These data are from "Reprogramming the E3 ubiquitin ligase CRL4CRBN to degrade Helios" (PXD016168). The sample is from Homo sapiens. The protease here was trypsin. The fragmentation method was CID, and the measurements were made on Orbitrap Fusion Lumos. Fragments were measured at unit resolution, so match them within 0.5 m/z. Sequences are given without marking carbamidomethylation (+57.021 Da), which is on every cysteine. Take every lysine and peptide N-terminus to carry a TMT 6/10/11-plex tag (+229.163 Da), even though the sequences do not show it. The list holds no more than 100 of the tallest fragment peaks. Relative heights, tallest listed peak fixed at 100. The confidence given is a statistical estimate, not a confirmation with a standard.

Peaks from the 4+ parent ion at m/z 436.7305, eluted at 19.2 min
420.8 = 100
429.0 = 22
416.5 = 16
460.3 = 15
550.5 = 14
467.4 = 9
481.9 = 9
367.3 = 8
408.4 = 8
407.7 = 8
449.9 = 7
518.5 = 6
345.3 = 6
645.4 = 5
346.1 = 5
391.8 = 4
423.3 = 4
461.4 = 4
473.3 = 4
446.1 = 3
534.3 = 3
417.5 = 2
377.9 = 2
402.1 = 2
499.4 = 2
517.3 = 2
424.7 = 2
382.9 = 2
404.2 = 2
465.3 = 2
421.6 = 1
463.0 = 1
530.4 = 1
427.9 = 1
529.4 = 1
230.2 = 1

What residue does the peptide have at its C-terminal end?
That is lysine (K).

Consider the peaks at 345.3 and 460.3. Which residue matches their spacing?
The gap is 115.0, which matches aspartate (D), residue mass 115.0.

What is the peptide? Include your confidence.
DDGQHM[+15.9949]WRPK
Confidence: 0.99
Next best: none

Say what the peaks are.
y8³⁺ (429.0); b2 (460.3); y6²⁺ (550.5); y9³⁺ (467.4); y5²⁺ (481.9); y6³⁺ (367.3); y4²⁺ (408.4); b1 (345.3); b4 (645.4); b5²⁺ (391.8); b2 isotope (461.4); y2 (473.3)

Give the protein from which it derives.
Diacylglycerol kinase alpha (DGKA, P23743), residues 202 to 211.

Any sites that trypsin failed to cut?
None.

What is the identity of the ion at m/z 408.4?
The m/z 408.4 peak is y4²⁺, meaning the last 4 residues (WRPK), charge 2+.